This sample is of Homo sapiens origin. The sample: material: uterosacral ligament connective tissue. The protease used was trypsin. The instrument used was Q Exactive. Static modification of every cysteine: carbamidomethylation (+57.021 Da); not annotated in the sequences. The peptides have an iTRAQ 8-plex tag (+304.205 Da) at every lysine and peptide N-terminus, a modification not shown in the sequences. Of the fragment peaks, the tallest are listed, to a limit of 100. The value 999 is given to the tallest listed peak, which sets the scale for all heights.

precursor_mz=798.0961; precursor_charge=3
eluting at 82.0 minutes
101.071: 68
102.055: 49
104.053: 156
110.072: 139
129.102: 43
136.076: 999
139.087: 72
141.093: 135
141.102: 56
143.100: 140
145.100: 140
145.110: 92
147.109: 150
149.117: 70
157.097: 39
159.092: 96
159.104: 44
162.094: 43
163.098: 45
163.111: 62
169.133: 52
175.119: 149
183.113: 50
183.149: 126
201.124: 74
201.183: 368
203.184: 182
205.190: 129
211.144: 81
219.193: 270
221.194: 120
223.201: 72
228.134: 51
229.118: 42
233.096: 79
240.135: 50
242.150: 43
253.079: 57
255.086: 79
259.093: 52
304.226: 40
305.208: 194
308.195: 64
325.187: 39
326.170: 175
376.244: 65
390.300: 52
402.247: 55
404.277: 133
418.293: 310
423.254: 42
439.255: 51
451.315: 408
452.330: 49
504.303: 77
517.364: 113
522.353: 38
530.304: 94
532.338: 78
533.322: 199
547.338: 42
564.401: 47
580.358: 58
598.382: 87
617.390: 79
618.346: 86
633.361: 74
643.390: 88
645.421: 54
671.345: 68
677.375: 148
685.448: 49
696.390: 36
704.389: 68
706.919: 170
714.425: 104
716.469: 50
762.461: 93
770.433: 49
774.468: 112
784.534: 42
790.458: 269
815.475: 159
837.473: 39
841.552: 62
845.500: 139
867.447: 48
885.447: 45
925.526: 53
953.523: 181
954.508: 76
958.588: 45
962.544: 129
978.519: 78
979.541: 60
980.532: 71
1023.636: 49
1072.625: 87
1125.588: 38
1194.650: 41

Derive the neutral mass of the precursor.
The expression (m/z − 1.00728) × 3 evaluates to 2391.266 Da.

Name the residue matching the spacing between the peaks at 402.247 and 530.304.
The spacing comes out at 128.057. That corresponds to glutamine (Q), residue mass 128.059.

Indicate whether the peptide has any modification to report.
None.

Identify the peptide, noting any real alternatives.
IDSGLYLGSGYFTAIQNLR - 99%

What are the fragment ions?
175.12 = y1, 402.25 = y3, 530.30 = y4, 643.39 = y5, 714.43 = y6, 815.48 = y7, 962.54 = y8, 1125.59 = y9, 418.29 = b1, 533.32 = b2, 677.38 = b4, 790.46 = b5, 953.52 = b6, 390.30 = a1, 762.46 = a5, 925.53 = a6, 101.07 = imm. Q, 136.08 = imm. Y
Likely also present: LNLEAINYMAADGDFK (3+), giving 451.32 = y1, 532.34 = b2, 598.38 = y2, 645.42 = b3, 770.43 = y4, 774.47 = b4, 845.50 = b5, 958.59 = b6, 1072.63 = b7